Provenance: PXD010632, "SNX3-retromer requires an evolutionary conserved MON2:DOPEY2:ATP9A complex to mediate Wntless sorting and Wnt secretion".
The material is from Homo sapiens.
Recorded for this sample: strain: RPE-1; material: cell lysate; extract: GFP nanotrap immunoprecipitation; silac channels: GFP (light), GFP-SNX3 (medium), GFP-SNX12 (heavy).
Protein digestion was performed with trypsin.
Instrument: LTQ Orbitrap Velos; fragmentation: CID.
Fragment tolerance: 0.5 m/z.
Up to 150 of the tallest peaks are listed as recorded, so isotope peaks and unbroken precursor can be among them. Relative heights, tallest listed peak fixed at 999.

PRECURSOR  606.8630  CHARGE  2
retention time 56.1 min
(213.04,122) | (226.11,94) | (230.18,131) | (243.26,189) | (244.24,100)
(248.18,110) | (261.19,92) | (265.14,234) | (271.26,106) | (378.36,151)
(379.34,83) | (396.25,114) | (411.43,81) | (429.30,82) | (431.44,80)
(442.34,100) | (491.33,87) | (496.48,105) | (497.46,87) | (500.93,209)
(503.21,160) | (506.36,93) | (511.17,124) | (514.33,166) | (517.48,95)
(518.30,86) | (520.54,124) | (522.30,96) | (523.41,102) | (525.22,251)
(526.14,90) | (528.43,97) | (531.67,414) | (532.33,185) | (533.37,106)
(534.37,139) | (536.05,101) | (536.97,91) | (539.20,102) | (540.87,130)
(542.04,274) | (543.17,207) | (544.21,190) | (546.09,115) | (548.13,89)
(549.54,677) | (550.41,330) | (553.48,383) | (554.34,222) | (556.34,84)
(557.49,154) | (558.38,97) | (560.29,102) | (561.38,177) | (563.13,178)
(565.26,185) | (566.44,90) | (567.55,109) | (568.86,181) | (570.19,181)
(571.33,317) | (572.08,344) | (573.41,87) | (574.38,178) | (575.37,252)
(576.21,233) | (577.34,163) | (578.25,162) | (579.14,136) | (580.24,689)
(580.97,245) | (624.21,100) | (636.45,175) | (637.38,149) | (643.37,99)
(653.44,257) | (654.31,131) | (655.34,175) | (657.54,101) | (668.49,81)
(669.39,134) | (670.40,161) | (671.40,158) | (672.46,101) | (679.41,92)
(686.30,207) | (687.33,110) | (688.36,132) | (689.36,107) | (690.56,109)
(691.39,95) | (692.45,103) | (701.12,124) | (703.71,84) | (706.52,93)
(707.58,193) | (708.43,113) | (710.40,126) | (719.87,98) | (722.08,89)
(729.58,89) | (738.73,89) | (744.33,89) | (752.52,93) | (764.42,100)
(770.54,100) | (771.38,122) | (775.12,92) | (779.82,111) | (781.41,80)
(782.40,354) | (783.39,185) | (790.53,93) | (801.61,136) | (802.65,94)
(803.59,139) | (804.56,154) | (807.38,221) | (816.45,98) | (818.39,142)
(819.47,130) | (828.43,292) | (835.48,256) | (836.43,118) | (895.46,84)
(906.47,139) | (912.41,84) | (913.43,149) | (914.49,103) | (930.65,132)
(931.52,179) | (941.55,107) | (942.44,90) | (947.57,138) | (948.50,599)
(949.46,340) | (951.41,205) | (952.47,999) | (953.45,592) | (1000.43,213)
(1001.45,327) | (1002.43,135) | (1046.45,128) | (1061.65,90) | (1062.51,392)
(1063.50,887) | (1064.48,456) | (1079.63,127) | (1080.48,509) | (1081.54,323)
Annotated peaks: 265.14 y2 +NK[+4.0251], 525.22 y4 +FI, 782.40 y6 +EQ, 895.46 y7 +L, 952.47 y8 +G, 1080.48 y9 +Q, 261.19 b2 +K[+4.0251]Q, 560.29 b5 +GLE, 688.36 b6 +Q, 835.48 b7 +F, 948.50 b8 +I, 1062.51 b9 +N, 818.39 b7-NH3, 526.14 y4 isotope, 783.39 y6 isotope, 836.43 b7 isotope, 949.46 b8 isotope, 953.45 y8 isotope, 1081.54 y9 isotope
Best candidate: K[+4.0251]QGLEQFINK[+4.0251], probability 99%
PTMs: a SILAC label on K1 and a SILAC label on K10
Molecular formula: C54H81[2H]8N15O16
Precursor mass error: +0.1 ppm
Matched intensity: 22%
Bond coverage: 9 of 9
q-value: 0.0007
Protein match: Sorting nexin-3 (SNX3, O60493)
Protein positions: 119-128
Taxon: Homo sapiens
Observed mass: 1211.711 Da
Order not fixed by the main ion series: none